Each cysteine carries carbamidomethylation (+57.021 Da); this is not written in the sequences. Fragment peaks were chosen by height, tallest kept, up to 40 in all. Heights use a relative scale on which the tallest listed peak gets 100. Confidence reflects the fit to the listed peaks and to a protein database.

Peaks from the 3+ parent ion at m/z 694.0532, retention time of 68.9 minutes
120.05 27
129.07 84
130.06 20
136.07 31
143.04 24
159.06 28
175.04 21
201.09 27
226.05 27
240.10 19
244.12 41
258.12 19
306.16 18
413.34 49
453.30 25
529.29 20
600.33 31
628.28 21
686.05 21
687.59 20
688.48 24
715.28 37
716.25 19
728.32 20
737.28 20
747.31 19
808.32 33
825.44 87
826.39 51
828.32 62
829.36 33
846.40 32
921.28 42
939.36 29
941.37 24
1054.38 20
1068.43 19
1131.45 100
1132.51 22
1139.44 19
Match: SLKEAADIIAENPQAIQLR, low, 50% or SLKEAADIIAENPQALQLR, low, 50%
Neutral mass: 2079.138 Da
Fragment ions for the leading candidate: y_1 = 175.04 | b_2 = 201.09 | y_7²⁺ = 413.34 | y_4 or b_5 = 529.29 | y_5 = 600.33 | b_12²⁺ = 628.28 | b_7 = 715.28 | b_7 13C = 716.25 | y_6 = 728.32 | y_7 = 825.44 | y_7 13C = 826.39 | b_8 = 828.32 | b_8 13C = 829.36 | y_8 = 939.36 | b_9 = 941.37 | y_9 = 1068.43 | y_10 = 1139.44

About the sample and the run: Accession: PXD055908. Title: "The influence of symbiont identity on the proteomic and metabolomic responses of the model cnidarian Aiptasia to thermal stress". The analysed material came from Exaiptasia diaphana. Conditions of this sample: material: host tissue fraction (symbionts removed). Proteins were cut into peptides with trypsin. Acquisition: HCD on Orbitrap Fusion Lumos. Low-resolution MS/MS; allow 0.5 m/z on fragment masses.